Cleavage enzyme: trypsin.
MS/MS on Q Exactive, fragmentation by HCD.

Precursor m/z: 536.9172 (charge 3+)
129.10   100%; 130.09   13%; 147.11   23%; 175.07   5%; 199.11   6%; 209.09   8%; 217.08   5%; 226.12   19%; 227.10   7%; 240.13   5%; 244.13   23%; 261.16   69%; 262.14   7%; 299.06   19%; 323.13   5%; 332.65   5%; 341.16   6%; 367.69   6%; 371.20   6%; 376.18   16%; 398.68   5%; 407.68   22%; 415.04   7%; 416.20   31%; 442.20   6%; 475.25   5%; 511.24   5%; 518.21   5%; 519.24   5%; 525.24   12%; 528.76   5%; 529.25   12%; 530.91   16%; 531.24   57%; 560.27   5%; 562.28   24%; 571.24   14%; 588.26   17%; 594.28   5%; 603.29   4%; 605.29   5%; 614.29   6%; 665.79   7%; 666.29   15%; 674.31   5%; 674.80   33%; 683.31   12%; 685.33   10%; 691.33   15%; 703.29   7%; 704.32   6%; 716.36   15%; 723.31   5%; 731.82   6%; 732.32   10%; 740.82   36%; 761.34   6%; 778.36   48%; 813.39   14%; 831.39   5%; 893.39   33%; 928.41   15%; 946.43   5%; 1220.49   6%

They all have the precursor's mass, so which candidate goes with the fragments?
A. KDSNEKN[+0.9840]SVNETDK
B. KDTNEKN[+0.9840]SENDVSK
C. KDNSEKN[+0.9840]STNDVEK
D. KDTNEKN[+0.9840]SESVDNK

Choice D, KDTNEKN[+0.9840]SESVDNK.

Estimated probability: 99%
Peaks accounted for: 129.10 y1-H2O; 261.16 y2; 531.24 precursor-NH3^3+; 778.36 y7; 740.82 y13^2+; 893.39 y8; 674.80 b12^2+; 416.20 b7^2+; 562.28 y5; 244.13 b2; 147.11 y1; 407.68 b7-NH3^2+; 226.12 b2-H2O; 588.26 b5; 530.91 precursor-H2O^3+; 376.18 y3; 691.33 y6; 716.36 b6; 666.29 b12-NH3^2+; 571.24 b5-NH3; 130.09 y1-NH3; 683.31 y12^2+; 732.32 y13-NH3^2+; 227.10 b2-NH3; 665.79 b12-H2O^2+; 761.34 y7-NH3; 442.20 b4-NH3; 731.82 b13^2+; 475.25 y4; 511.24 y9^2+; 723.31 b13-NH3^2+; 217.08 int. DT; 831.39 b7; 560.27 a5